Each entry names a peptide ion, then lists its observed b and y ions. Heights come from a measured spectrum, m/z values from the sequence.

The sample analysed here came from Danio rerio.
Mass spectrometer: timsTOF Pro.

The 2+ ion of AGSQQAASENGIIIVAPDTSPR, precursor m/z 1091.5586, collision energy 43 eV
272.172	195	y2
344.156	280	b4
359.204	85	y3
460.251	274	y4
472.215	299	b5
543.252	213	b6
575.278	55	y5
614.289	609	b7
672.331	579	y6
701.321	116	b8
743.368	999	y7
830.364	128	b9
842.437	311	y8
944.407	55	b10
955.521	262	y9
1001.428	146	b11
1068.605	396	y10
1114.512	189	b12
1227.596	116	b13
1238.710	177	y12
1340.680	61	b14
1352.753	55	y13
1439.749	134	b15
1510.786	122	b16
1568.828	128	y15

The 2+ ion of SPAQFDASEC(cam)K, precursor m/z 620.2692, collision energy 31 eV
256.129	999	b3
307.143	803	y2
384.188	673	b4
436.186	554	y3
523.218	652	y4
531.256	152	b5
646.283	348	b6
709.282	348	y6
717.320	500	b7
804.352	358	b8
856.351	141	y7
933.395	445	b9
984.409	195	y8
1055.446	98	y9

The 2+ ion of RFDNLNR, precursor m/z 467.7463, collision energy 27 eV
289.162	60	y2
304.177	168	b2
402.246	208	y3
419.204	691	b3
516.289	637	y4
533.247	999	b4
631.316	456	y5
646.331	241	b5
760.374	355	b6
778.384	161	y6

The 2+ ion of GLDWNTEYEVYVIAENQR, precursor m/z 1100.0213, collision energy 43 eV
286.140	301	b3
303.178	619	y2
417.220	682	y3
472.219	666	b4
546.263	555	y4
586.262	143	b5
617.300	840	y5
687.310	380	b6
730.384	888	y6
816.352	729	b7
829.453	999	y7
979.416	143	b8
992.516	476	y8
1091.584	159	y9
1108.458	317	b9
1207.527	555	b10
1220.627	365	y10